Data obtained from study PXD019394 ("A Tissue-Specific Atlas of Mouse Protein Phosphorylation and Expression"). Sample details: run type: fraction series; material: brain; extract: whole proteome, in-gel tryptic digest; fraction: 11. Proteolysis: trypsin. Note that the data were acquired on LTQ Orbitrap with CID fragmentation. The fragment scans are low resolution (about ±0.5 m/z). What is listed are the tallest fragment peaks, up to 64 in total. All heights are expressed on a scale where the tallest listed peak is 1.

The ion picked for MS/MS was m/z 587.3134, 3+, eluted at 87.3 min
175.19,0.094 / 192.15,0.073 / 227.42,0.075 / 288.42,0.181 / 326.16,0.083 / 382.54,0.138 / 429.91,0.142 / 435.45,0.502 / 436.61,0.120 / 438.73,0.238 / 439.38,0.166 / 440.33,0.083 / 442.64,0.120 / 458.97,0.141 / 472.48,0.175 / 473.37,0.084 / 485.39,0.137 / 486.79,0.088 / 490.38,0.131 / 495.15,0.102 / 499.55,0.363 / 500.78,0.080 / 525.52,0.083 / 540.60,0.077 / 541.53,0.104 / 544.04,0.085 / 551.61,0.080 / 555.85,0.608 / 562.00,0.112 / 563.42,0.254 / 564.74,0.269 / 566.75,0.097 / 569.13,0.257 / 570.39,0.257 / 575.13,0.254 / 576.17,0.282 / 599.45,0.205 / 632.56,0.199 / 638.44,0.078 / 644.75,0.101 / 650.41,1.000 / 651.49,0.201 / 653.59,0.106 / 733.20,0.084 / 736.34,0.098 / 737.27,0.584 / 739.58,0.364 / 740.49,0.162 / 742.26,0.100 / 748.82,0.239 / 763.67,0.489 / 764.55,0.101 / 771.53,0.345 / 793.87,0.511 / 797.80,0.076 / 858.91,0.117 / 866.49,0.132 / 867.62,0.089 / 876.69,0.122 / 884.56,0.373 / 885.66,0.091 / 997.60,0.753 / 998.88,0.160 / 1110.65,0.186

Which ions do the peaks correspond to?
175.19: y1, 288.42: y2, 435.45: y3, 563.42: y4, 650.41: y5, 763.67: y6, 382.54: y6++, 876.69: y7, 748.82: y12++, 771.53: b6, 884.56: b7, 997.60: b8, 499.55: b8++, 1110.65: b9, 555.85: b9++, 599.45: b10++, 737.27: b12++, 793.87: b13++, 632.56: y5-H2O, 866.49: b7-H2O, 490.38: b8-H2O++, 436.61: y3 isotope, 651.49: y5 isotope, 764.55: y6 isotope, 867.62: b7-H2O isotope, 885.66: b7 isotope

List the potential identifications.
  YTYEDVLLLSQFIR (0.99)

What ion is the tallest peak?
For m/z 650.41, the assignment is y5: the last 5 residues (SQFIR), charge 1+.

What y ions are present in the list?
y1, y2, y3, y4, y5, y6, y7 and y12.